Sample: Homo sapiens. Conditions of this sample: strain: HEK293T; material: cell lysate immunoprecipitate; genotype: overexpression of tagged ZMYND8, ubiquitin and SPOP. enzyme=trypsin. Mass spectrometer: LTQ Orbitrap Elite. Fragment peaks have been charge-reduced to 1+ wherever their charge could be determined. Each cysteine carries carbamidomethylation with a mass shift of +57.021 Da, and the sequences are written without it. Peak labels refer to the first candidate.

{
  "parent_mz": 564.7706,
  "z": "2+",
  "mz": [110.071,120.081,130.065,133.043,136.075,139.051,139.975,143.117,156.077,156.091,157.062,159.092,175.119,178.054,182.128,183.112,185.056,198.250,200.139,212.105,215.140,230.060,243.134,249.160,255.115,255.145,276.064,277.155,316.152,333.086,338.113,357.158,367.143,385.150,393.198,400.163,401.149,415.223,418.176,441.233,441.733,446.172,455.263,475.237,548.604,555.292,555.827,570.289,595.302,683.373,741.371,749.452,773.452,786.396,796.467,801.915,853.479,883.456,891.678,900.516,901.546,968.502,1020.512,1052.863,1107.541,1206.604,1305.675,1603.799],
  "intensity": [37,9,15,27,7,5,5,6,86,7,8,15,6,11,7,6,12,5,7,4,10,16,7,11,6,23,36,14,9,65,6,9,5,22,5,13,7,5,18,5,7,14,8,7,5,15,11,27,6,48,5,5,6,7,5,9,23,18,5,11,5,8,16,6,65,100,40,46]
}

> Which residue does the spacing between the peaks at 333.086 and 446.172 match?
The separation is 113.086, consistent with leucine or isoleucine (L/I) at residue mass 113.084.

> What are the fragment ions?
156.077,y1 +H
255.145,y2 +V
455.263,y4 +SL
570.289,y5 +D
683.373,y6 +I
796.467,y7 +L
853.479,y8 +G
968.502,y9 +D
276.064,b2 +CD
333.086,b3 +G
446.172,b4 +L
133.043,a1
418.176,a4
316.152,int(IDS)
110.071,immonium H

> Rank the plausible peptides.
1) CDGLIDSLVH (prob. 0.99)

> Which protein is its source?
Plakophilin-2 (PKP2, Q99959), residues 579 to 588.

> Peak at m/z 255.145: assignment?
At m/z 255.145: y2, corresponding to the last 2 residues (VH), charge 1+.

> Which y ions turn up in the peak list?
y1, y2, y4, y5, y6, y7, y8 and y9.

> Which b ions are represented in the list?
b2, b3 and b4.